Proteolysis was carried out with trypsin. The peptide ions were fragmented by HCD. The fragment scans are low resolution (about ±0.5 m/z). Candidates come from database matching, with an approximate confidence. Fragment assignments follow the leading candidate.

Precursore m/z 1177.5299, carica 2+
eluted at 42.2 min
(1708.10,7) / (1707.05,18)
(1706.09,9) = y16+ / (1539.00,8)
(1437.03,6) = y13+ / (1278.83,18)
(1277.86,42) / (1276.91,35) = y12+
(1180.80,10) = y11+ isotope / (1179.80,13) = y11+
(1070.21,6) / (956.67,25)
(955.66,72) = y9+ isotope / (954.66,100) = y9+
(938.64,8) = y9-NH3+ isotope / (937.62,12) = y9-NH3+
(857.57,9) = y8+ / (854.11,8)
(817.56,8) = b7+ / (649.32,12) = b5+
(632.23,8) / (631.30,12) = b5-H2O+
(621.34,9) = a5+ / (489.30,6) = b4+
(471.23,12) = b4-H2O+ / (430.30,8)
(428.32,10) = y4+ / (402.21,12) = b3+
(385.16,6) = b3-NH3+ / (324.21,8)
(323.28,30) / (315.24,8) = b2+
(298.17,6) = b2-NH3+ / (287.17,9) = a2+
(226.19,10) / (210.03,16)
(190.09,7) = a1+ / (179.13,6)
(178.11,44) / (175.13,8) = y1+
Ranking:
  [+57.0215]-C[+57.0215]PSSC[+57.0215]PATC[+57.0215]PPKPPTC[+57.0215]APGVR (0.70)
Observed mass: 2353.045 Da